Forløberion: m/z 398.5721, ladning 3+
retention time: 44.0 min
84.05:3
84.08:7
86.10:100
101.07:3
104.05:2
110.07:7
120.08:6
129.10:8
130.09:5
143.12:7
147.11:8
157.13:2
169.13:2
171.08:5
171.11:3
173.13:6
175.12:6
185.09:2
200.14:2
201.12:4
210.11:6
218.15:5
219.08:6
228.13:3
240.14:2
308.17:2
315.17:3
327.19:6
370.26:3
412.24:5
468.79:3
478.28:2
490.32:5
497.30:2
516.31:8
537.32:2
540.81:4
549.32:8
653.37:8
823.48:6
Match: ISGIGLHGLQAK, probability 99%
Modified residues: none
Molecular formula: C53H92N16O15
Error: +1.4 ppm
Share of listed intensity explained: 80%
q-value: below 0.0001
Protein match: Glutamate synthase [NADPH] large chain (Pden_0488, A1AZA6)
Protein's organism: Paracoccus denitrificans
Ions assigned:
84.05:3 (imm Q-NH3)
84.08:7 (imm K-NH3)
86.10:100 (imm L/I)
101.07:3 (imm Q)
104.05:2 (?)
110.07:7 (imm H)
120.08:6 (?)
129.10:8 (y(1)-H2O)
130.09:5 (y(1)-NH3)
143.12:7 (GI-CO internal)
147.11:8 (y(1))
157.13:2 (?)
169.13:2 (?)
171.08:5 (?)
171.11:3 (GI internal)
173.13:6 (a(2))
175.12:6 (?)
185.09:2 (?)
200.14:2 (y(2)-H2O)
201.12:4 (b(2))
210.11:6 (?)
218.15:5 (y(2))
219.08:6 (?)
228.13:3 (GIG internal)
240.14:2 (b(3)-H2O)
308.17:2 (GLH internal)
315.17:3 (SGIG internal)
327.19:6 (y(6)++)
370.26:3 (?)
412.24:5 (y(8)++)
468.79:3 (y(9)++)
478.28:2 (?)
490.32:5 (?)
497.30:2 (y(10)++)
516.31:8 (y(5))
537.32:2 (?)
540.81:4 (y(11)++)
549.32:8 (?)
653.37:8 (y(6))
823.48:6 (y(8))

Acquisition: Sample origin: Paracoccus denitrificans PD1222. The protease used was trypsin. These spectra were measured on Q Exactive.